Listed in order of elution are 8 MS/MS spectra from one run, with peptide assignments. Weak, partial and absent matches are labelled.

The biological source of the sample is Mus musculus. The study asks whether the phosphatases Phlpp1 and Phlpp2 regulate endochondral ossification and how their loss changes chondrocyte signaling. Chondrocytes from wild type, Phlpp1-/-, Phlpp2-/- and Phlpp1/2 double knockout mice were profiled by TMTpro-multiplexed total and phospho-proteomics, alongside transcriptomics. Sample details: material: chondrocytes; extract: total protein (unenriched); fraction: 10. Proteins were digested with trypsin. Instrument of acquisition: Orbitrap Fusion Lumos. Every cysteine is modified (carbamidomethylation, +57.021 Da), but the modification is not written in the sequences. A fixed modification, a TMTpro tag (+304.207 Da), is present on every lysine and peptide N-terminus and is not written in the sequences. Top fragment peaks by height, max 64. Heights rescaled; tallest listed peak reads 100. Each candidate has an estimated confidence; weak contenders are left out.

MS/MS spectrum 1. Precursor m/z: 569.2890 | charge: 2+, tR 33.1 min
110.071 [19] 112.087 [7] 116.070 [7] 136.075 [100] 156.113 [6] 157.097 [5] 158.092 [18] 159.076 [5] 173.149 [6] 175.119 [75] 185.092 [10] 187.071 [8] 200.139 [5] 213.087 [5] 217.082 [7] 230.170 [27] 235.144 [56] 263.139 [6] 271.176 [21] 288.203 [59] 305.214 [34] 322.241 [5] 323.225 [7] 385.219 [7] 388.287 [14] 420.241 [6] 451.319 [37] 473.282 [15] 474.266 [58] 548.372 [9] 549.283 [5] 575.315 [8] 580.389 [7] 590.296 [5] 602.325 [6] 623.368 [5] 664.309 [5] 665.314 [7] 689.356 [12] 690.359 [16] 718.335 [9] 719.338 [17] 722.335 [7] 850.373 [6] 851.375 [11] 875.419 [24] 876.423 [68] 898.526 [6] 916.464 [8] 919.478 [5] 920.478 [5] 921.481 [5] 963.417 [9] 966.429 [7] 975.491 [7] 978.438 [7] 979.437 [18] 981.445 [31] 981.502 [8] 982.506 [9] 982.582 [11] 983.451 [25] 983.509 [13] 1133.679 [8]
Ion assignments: 175.12 [y1 +R]; 288.20 [y2 +L]; 474.27 [y4 +GE]; 718.34 [y6 +EN(+0.98)]; 420.24 [b1 +D]; 549.28 [b2 +E]; 664.31 [b3 +N(+0.98)]; 850.37 [b5 +GE]; 158.09 [y1-NH3]; 271.18 [y2-NH3]; 112.09 [Imm-R-NH3]; 305.21 [whole tag]
Best hit: DEN(+0.98)GELR - 98%
Precursor mass error: +0.0 ppm; Explained intensity: 29%; Source protein: Protein phosphatase 1G (Ppm1g, Q61074); Protein's organism: Mus musculus; Neutral mass: 1136.563 Da; Order taken from the database: G4-E5

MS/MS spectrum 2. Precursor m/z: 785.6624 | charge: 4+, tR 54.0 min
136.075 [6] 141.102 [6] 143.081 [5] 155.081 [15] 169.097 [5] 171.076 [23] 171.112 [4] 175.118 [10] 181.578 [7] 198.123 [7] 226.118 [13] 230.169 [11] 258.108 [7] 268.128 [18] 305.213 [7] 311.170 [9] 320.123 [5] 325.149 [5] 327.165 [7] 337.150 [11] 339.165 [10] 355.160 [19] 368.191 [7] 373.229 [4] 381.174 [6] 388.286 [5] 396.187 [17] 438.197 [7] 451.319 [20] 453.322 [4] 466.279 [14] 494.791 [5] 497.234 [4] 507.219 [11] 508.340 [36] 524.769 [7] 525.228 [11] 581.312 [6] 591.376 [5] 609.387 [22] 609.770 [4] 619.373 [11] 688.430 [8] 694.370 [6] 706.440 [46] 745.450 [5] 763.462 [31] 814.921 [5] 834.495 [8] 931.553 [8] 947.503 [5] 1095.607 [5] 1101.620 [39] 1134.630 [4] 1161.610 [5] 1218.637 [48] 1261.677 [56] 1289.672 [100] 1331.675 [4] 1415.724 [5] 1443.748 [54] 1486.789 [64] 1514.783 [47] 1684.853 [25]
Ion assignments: 451.32 [y1 +K]; 508.34 [y2 +G]; 609.39 [y3 +T]; 706.44 [y4 +P]; 763.46 [y5 +G]; 834.50 [y6 +A]; 931.55 [y7 +P]; 466.28 [y7^2]; 494.79 [y8^2 +G]; 1101.62 [y9 +P(+15.99)]; 524.77 [b8^2]; 1161.61 [b9 +L]; 581.31 [b9^2]; 1218.64 [b10 +G]; 1289.67 [b11 +A]; 1443.75 [b13 +PG]; 1514.78 [b14 +A]; 1684.85 [b16 +P(+15.99)G]; 591.38 [y3-H2O]; 688.43 [y4-H2O]; 745.45 [y5-H2O]; 373.23 [y5-H2O^2]; 1261.68 [a11]; 1486.79 [a14]; 141.10 [int AP-CO]; 143.08 [int P(+15.99)G-CO]; 155.08 [int PG]; 169.10 [int AP]; 171.08 [int P(+15.99)G]; 171.11 [int LG]; 226.12 [int GAP]; 258.11 [int P(+15.99)GS]; 268.13 [int P(+15.99)GP]; 325.15 [int GPP(+15.99)G]; 327.17 [int AGPT]; 339.17 [int PGAP(+15.99)]; 355.16 [int PP(+15.99)GS]; 381.17 [int P(+15.99)GPP(+15.99)]; 396.19 [int PGAP(+15.99)G]; 438.20 [int P(+15.99)GPP(+15.99)G]; 525.23 [int P(+15.99)GPP(+15.99)GS]; 305.21 [whole tag]
Best hit: GDRGETGALGAPGAP(+15.99)GPP(+15.99)GSP(+15.99)GPAGPTGK - 65%
Neutral mass: 3138.620 Da

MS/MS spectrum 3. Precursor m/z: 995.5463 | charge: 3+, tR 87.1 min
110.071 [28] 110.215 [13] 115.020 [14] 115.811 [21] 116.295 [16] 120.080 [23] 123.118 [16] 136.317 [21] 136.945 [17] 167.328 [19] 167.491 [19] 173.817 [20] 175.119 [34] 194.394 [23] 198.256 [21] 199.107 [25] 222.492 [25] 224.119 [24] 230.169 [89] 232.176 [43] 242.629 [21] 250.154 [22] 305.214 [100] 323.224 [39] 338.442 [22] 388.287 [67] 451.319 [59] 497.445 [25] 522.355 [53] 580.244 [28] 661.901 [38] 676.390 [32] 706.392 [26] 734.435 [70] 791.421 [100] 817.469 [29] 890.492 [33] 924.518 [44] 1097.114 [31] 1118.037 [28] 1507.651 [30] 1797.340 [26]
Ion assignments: 451.32 [y1 +K]; 522.36 [y2 +A]; 734.44 [y4 +PD]; 1097.11 [y14^2]; 676.39 [b4]; 791.42 [b5 +D]; 890.49 [b6 +V]; 661.90 [b7^2 +K]; 817.47 [b10^2 +VPD]; 924.52 [b12^2 +VD]; 305.21 [whole tag]
Best hit: GTNVDVKVPDVDLECPDAK selected as M+1 - 99%
Explained intensity: 41%; Source protein: AHNAK nucleoprotein (Ahnak, E9Q616); Protein's organism: Mus musculus; Neutral mass: 2983.617 Da (M+1 peak); Order taken from the database: G1-V4, V8-D10, V11-D12, L13-C15, P16-D17

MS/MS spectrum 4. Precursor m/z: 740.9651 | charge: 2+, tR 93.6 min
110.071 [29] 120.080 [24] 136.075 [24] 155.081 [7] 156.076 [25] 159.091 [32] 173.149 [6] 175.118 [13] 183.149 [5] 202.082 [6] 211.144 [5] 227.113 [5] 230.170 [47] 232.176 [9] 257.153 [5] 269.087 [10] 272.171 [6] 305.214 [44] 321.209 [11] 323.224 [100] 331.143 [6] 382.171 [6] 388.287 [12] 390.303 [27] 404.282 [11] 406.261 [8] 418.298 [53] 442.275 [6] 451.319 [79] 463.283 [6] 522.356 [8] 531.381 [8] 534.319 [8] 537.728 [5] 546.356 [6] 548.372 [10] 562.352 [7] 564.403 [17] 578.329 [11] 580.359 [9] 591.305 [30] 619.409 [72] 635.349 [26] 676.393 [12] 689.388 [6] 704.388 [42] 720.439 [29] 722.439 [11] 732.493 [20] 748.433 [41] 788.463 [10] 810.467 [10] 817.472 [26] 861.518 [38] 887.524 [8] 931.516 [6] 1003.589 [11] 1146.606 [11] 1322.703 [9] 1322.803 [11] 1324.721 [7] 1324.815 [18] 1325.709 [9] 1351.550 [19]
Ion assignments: 451.32 [y1 +K]; 522.36 [y2 +A]; 619.41 [y3 +P]; 732.49 [y4 +L]; 418.30 [b1 +L]; 578.33 [b2 +C]; 635.35 [b3 +G]; 748.43 [b4 +I]; 861.52 [b5 +L]; 390.30 [a1]; 720.44 [a4]; 331.14 [int CGI]; 305.21 [whole tag]
Best hit: LCGILPAK selected as M+1 - 99%
Explained intensity: 38%; Source protein: Nucleoplasmin-3 (Npm3, Q9CPP0); Protein's organism: Mus musculus; Neutral mass: 1479.916 Da (M+1 peak); Order taken from the database: none

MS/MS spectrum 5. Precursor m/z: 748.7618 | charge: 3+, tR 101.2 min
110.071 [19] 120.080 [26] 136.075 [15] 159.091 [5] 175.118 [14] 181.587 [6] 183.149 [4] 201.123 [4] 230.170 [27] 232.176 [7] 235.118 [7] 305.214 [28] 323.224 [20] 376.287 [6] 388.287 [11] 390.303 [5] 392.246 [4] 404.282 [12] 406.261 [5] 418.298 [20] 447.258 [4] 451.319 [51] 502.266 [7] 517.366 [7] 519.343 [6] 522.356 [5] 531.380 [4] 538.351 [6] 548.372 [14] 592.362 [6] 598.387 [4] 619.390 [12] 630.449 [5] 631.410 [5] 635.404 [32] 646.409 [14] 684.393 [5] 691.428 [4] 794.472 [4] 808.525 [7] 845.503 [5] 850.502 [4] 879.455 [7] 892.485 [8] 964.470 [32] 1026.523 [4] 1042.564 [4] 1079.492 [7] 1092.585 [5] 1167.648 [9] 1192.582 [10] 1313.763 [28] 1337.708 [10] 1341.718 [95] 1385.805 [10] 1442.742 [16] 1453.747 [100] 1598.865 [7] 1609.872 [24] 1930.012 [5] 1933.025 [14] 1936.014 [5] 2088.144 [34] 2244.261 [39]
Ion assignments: 451.32 [y1 +K]; 538.35 [y2 +S]; 635.40 [y3 +P]; 1598.87 [y13]; 418.30 [b1 +L]; 531.38 [b2 +L]; 646.41 [b3 +D]; 845.50 [b5 +AQ]; 1609.87 [b13]; 390.30 [a1]; 2244.26 [precursor]; 305.21 [whole tag]
Best hit: LLDAQLSTGGIVDPSK and a sodium ion in place of a proton (+21.982 Da), position not fixed by the fragments - 40%
Neutral mass: 2243.264 Da

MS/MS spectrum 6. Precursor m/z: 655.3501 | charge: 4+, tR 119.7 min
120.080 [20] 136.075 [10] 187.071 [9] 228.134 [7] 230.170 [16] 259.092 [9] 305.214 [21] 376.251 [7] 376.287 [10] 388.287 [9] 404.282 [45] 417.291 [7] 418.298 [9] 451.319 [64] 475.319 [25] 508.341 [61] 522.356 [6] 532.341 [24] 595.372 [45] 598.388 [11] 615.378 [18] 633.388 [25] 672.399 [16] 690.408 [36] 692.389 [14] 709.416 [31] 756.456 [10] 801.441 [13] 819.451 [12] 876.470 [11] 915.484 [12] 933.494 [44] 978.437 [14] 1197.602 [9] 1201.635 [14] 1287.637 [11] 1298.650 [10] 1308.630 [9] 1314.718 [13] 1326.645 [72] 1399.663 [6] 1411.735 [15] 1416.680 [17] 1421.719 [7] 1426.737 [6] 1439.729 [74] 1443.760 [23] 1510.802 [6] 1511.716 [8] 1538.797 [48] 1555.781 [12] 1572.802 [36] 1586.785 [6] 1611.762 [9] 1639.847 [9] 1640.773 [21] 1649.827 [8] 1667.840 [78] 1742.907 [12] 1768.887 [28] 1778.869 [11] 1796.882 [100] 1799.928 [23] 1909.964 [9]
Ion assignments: 451.32 [y1 +K]; 508.34 [y2 +G]; 595.37 [y3 +S]; 709.42 [y4 +N]; 1572.80 [y11]; 1742.91 [y13 +GL]; 1799.93 [y14 +G]; 404.28 [b1 +V]; 475.32 [b2 +A]; 532.34 [b3 +G]; 633.39 [b4 +T]; 690.41 [b5 +G]; 819.45 [b6 +E]; 876.47 [b7 +G]; 933.49 [b8 +G]; 1197.60 [b10 +LE(+21.98)]; 1326.65 [b11 +E]; 1439.73 [b12 +L]; 1538.80 [b13 +V]; 1667.84 [b14 +E]; 1796.88 [b15 +E]; 1909.96 [b16 +L]; 692.39 [y4-NH3]; 1555.78 [y11-NH3]; 615.38 [b4-H2O]; 672.40 [b5-H2O]; 801.44 [b6-H2O]; 915.48 [b8-H2O]; 1308.63 [b11-H2O]; 1421.72 [b12-H2O]; 1649.83 [b14-H2O]; 1778.87 [b15-H2O]; 376.29 [a1]; 1298.65 [a11]; 1411.74 [a12]; 1510.80 [a13]; 1639.85 [a14]; 1768.89 [a15]; 187.07 [int GE]; 228.13 [int LN]; 259.09 [int EE]; 305.21 [whole tag]
Best hit: VAGTGEGGLEELVEELNSGK with a sodium ion in place of a proton (+21.982 Da) (unlocalised) - 90%
Source protein: Drebrin-like protein (Dbnl, Q62418); Protein's organism: Mus musculus; Neutral mass: 2617.371 Da

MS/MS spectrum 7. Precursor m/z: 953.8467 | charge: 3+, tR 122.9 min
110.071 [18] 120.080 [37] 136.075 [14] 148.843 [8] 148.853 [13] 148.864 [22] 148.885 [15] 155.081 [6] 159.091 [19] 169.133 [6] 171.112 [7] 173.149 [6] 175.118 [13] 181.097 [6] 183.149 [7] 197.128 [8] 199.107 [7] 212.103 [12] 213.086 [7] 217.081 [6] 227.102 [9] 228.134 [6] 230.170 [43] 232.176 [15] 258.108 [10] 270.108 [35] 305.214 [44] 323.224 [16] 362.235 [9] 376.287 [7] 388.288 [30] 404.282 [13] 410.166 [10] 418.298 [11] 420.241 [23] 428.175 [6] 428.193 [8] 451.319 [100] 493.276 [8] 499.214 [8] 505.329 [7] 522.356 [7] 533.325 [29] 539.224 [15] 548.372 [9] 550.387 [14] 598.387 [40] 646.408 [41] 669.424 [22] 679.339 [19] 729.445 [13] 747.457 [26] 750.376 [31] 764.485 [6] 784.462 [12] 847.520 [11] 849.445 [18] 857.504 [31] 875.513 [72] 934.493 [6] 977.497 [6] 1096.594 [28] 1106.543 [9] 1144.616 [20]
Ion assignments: 451.32 [y1 +K]; 598.39 [y2 +F]; 669.42 [y3 +A]; 1096.59 [y7]; 420.24 [b1 +D]; 533.33 [b2 +L]; 646.41 [b3 +L]; 747.46 [b4 +T]; 875.51 [b5 +Q]; 1144.62 [b8 +PGD]; 849.45 [y12-NH3^2]; 729.45 [b4-H2O]; 857.50 [b5-H2O]; 505.33 [a2]; 847.52 [a5]; 155.08 [int PG]; 171.11 [int PT-CO]; 181.10 [int PT-H2O]; 199.11 [int PT]; 270.11 [int PGD]; 428.18 [int PTND]; 499.21 [int PTNDA]; 120.08 [Imm-F]; 159.09 [Imm-W]; 305.21 [whole tag]
Best hit: DLLTQPGDWTLFAPTNDAFK selected as M+1 - 99%
Explained intensity: 57%; Source protein: Periostin (Postn, Q62009); Protein's organism: Mus musculus; Neutral mass: 2858.518 Da (M+1 peak); Order taken from the database: P6-D8, W9-A13, P14-D17

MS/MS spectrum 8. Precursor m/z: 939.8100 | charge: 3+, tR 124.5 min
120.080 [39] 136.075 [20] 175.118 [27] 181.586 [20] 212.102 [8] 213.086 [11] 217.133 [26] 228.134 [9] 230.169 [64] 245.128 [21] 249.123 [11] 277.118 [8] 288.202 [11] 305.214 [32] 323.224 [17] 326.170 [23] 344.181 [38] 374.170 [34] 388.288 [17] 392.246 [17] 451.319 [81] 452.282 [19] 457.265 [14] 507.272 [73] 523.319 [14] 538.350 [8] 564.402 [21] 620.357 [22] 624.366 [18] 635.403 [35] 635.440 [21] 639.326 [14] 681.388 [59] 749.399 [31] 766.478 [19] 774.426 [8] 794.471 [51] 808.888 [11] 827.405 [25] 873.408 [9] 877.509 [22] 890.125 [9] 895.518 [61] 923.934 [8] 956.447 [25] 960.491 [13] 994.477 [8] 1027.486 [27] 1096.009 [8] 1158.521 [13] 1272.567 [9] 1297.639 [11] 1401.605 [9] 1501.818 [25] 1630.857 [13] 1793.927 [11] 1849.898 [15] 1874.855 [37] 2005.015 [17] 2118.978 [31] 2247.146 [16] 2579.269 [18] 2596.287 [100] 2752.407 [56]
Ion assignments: 451.32 [y1 +K]; 564.40 [y2 +L]; 635.44 [y3 +A]; 766.48 [y4 +M]; 1501.82 [y10]; 1630.86 [y11 +E]; 1793.93 [y12 +Y]; 392.25 [b1 +S]; 507.27 [b2 +D]; 620.36 [b3 +L]; 749.40 [b4 +E]; 2005.02 [y14-CH4SO]; 2247.15 [y16-CH4SO]; 960.49 [b6-CH4SO]; 1874.86 [b13-CH4SO]; 2118.98 [b15-CH4SO]; 326.17 [int ETL-H2O]; 344.18 [int ETL]; 136.08 [Imm-Y]; 305.21 [whole tag]
Best hit: SDLEM(+15.99)QYETLQEELMALK and a sodium ion in place of a proton (+21.982 Da), position not fixed by the fragments - 75%; or SDLEM(+15.99)QYETLQELEMALK with a sodium ion in place of a proton (+21.982 Da) (unlocalised) - 15%
Neutral mass: 2816.408 Da